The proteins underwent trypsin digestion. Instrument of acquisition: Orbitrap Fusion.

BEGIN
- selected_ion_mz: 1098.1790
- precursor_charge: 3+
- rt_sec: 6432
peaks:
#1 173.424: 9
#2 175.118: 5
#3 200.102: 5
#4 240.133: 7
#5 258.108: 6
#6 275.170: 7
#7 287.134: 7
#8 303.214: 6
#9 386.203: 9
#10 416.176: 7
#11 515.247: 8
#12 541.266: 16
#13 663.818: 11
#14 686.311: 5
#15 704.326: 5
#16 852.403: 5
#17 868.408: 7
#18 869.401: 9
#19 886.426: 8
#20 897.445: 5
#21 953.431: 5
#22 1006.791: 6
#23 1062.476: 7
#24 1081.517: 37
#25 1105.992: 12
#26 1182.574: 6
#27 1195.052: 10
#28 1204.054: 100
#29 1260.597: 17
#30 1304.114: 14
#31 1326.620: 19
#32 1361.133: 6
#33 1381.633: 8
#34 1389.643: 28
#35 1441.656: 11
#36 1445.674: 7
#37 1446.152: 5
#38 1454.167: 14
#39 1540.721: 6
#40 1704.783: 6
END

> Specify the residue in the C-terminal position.
Arginine [R].

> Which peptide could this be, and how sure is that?
VSAQEGNSLPVSAFSDYVDGSTPSGSSAYEKR 0.99

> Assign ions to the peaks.
m/z 175.118: y1
m/z 200.102: internal AQ
m/z 240.133: b3-18
m/z 258.108: internal QE
m/z 287.134: internal SAQ
m/z 303.214: y2
m/z 386.203: b4
m/z 416.176: internal SAQE
m/z 515.247: b5
m/z 541.266: y10(2+)
m/z 663.818: y13(2+)
m/z 686.311: b7
m/z 852.403: y16(2+)
m/z 868.408: b9-18
m/z 869.401: b9-17
m/z 886.426: b9
m/z 897.445: y8
m/z 953.431: y18(2+)
m/z 1062.476: y20(2+)
m/z 1081.517: y10
m/z 1105.992: y21(2+)
m/z 1182.574: y11
m/z 1195.052: y23-18(2+)
m/z 1204.054: y23(2+)
m/z 1260.597: y24(2+)
m/z 1304.114: y25(2+)
m/z 1326.620: y13
m/z 1361.133: y26(2+)
m/z 1389.643: y27(2+)
m/z 1441.656: y14
m/z 1454.167: y28(2+)
m/z 1540.721: y15

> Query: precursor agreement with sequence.
A theoretical m/z of 1098.1795 puts the error at -0.5 ppm.

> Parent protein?
Pyruvate:ferredoxin (Flavodoxin) oxidoreductase (nifJ, A0ABV1D9L2, Enterocloster hominis), residues 649 to 680.

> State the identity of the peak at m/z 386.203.
Ion: b4. m/z: 386.203. Corresponds to the first 4 residues (VSAQ), charge 1+.